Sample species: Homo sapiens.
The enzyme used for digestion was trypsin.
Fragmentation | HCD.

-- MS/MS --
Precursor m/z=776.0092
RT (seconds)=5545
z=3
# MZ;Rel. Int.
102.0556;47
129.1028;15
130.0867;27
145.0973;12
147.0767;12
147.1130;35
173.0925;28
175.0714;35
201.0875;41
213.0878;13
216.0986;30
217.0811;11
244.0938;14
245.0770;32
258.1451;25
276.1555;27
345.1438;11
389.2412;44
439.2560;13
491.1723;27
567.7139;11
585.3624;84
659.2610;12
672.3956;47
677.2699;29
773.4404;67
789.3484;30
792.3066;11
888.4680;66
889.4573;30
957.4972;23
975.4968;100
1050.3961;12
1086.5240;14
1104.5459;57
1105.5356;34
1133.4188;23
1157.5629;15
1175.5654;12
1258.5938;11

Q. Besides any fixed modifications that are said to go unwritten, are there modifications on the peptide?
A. None.

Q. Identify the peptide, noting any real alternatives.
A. SSSNDSVDEETAESDTSPVLEK
How sure: confident
Lower-ranked matches: none in contention

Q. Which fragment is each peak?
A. 147.1130 y1, 276.1555 y2, 389.2412 y3, 585.3624 y5, 672.3956 y6, 773.4404 y7, 888.4680 y8, 975.4968 y9, 1104.5459 y10, 1175.5654 y11, 175.0714 b2, 491.1723 b5, 677.2699 b7, 792.3066 b8, 1050.3961 b10, 129.1028 y1-H2O, 130.0867 y1-NH3, 258.1451 y2-H2O, 957.4972 y9-H2O, 1086.5240 y10-H2O, 1157.5629 y11-H2O, 244.0938 b3-H2O, 659.2610 b7-H2O, 1133.4188 b11-H2O, 147.0767 a2, 145.0973 TA-CO internal, 173.0925 TA internal, 201.0875 AE internal, 217.0811 ES internal, 245.0770 DE internal, 439.2560 PVLE internal, 102.0556 imm(E)

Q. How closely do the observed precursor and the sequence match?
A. The computed m/z is 776.0066; the error is therefore +3.4 ppm.

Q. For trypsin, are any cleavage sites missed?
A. No site was missed.